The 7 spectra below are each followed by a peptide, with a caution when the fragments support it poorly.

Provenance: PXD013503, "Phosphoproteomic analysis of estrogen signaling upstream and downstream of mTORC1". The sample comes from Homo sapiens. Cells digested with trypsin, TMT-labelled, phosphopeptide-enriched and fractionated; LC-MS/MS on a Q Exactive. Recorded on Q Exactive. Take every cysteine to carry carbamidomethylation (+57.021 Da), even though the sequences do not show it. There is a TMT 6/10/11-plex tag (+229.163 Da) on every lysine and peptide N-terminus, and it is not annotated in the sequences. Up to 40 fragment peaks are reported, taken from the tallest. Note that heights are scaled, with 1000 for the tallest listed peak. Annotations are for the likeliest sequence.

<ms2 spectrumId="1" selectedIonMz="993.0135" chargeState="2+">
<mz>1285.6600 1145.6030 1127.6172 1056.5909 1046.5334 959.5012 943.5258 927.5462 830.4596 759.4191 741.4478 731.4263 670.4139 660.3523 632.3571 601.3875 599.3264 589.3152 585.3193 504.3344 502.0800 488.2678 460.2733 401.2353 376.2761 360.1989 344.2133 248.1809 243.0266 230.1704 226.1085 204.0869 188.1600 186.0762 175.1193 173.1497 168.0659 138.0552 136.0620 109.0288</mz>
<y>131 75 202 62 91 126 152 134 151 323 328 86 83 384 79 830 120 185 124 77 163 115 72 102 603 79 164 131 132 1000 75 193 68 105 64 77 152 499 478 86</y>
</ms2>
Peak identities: {"y1": 376.2761, "y2": 504.3344, "y3": 601.3875, "b1": 344.2133, "b2": 401.2353, "b3": 488.2678, "b4": 589.3152, "b5": 660.3523, "b6": 759.4191, "b7": 830.4596, "b8": 959.5012, "b9": 1046.5334, "b10": 1145.6030, "y4-H3PO4": 670.4139, "y5-H3PO4": 741.4478, "y7-H3PO4": 927.5462, "y8-H3PO4": 1056.5909, "b12-H3PO4": 1285.6600, "a3": 460.2733, "a5": 632.3571, "a6": 731.4263, "parent-H3PO4 2+": 943.5258, "whole tag": 230.1704}
Top hit: NGSTAVAESVAS[Phospho]PQK with an M+1 precursor
Chance of being right: 99%
PTMs: phosphorylation on S12
Intensity explained: 66%
Species: Homo sapiens
Neutral mass: 1984.012 Da (M+1 peak)

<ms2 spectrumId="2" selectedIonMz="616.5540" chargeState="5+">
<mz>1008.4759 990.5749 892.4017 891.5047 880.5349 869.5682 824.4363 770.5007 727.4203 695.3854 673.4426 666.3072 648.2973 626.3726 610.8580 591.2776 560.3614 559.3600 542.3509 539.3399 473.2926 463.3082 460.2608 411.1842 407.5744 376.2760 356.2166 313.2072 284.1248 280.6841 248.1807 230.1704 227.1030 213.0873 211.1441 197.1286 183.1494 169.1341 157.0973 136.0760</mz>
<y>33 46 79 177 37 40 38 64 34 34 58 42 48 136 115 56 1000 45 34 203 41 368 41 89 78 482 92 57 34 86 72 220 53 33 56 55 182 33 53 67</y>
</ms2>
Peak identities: none made
Top hit: unassigned
Neutral mass: 3077.734 Da

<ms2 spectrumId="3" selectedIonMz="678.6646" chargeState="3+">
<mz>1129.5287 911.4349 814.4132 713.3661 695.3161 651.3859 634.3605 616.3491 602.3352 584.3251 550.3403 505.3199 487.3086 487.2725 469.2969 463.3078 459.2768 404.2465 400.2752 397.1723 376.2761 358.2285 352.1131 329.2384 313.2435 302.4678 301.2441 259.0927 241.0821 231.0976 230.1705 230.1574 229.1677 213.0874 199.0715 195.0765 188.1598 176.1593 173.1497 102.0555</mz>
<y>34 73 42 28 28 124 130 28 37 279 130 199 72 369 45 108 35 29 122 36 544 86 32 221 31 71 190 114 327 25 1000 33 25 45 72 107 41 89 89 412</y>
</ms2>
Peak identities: {"y1": 376.2761, "y2": 463.3078, "y3": 550.3403, "y4": 651.3859, "y5 2+": 404.2465, "b1": 329.2384, "b2": 400.2752, "b3": 487.3086, "b4": 602.3352, "y4-NH3": 634.3605, "b3-H2O": 469.2969, "b4-H2O": 584.3251, "b6-H3PO4": 814.4132, "b9-H3PO4": 1129.5287, "a1": 301.2441, "imm. E": 102.0555, "whole tag": 230.1705}
Top hit: VASDT[Phospho]EEADRTSSK
Chance of being right: 90%
Runners-up: VAS[Phospho]DTEEADRTSSK (10%)
Too few site-determining ions to place the modification firmly.
PTMs: phosphorylation on T5
Intensity explained: 64%
Species: Homo sapiens
Neutral mass: 2032.972 Da

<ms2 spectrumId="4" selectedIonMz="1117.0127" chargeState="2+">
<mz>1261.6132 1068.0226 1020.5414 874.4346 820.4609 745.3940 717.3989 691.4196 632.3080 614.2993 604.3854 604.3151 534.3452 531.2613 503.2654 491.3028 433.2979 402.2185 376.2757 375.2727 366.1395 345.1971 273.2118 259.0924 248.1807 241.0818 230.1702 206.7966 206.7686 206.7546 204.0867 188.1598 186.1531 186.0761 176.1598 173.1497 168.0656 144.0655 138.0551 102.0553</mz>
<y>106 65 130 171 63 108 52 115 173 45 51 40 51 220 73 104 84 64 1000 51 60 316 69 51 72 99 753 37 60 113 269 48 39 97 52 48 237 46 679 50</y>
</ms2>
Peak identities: {"y1": 376.2757, "y2": 491.3028, "y3": 604.3854, "y4": 691.4196, "y5": 820.4609, "y7": 1020.5414, "b1": 345.1971, "b2": 402.2185, "b3": 531.2613, "b4": 632.3080, "b5": 745.3940, "b6": 874.4346, "y10-H3PO4": 1261.6132, "b4-H2O": 614.2993, "a3": 503.2654, "a4": 604.3151, "a5": 717.3989, "parent-H3PO4 2+": 1068.0226, "internal EE-H2O": 241.0818, "internal EE": 259.0924, "imm. E": 102.0553, "whole tag": 230.1702}
Top hit: DGETLEGS[Phospho]DAEESLDK
Chance of being right: 99%
PTMs: phosphorylation on S8
Intensity explained: 65%
Species: Homo sapiens
Neutral mass: 2232.011 Da

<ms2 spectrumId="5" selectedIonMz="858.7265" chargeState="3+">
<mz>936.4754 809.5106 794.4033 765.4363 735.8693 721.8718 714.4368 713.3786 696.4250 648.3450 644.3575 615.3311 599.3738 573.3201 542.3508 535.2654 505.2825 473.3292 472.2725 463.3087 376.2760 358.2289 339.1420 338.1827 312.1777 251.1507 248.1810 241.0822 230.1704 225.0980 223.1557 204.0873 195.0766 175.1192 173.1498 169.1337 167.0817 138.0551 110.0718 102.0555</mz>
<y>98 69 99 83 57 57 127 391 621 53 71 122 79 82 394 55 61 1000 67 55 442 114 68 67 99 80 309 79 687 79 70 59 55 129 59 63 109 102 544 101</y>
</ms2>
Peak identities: none made
Top hit: unidentified
Neutral mass: 2573.158 Da

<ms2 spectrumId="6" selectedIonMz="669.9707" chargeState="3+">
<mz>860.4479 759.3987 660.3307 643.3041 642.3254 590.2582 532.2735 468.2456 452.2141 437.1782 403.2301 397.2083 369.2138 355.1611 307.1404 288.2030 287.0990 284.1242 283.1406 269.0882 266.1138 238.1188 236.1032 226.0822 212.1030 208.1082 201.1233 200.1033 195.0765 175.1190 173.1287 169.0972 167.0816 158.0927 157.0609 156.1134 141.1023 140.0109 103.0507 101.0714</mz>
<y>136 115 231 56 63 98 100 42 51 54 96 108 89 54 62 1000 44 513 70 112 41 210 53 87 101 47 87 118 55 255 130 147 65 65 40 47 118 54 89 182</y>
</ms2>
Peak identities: none made
Top hit: unassigned
Neutral mass: 2006.890 Da

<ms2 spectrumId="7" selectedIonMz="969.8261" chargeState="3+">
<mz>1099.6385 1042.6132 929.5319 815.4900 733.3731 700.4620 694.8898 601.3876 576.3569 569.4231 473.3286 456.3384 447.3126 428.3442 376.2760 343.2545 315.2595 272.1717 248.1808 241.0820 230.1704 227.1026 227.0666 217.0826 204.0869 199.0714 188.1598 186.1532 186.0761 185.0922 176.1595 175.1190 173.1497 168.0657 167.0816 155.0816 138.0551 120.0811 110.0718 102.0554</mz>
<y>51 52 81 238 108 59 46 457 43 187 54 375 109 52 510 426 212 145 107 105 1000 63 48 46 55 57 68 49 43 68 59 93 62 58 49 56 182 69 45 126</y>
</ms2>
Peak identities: {"y1": 376.2760, "y3": 601.3876, "b1": 343.2545, "b2": 456.3384, "b3": 569.4231, "b4": 700.4620, "b5": 815.4900, "b6": 929.5319, "b7": 1042.6132, "b8": 1099.6385, "a1": 315.2595, "a2": 428.3442, "internal GP": 155.0816, "internal DT-H2O": 199.0714, "internal DT": 217.0826, "internal PE": 227.1026, "imm. E": 102.0554, "whole tag": 230.1704}
Top hit: LIIMDNLGPEQERDTGQS[Phospho]PQK
Chance of being right: 90%
Runners-up: LIIMDNLGPEQERDT[Phospho]GQSPQK (5%)
Too few site-determining ions to place the modification firmly.
PTMs: phosphorylation on S18
Intensity explained: 71%
Species: Homo sapiens
Neutral mass: 2906.456 Da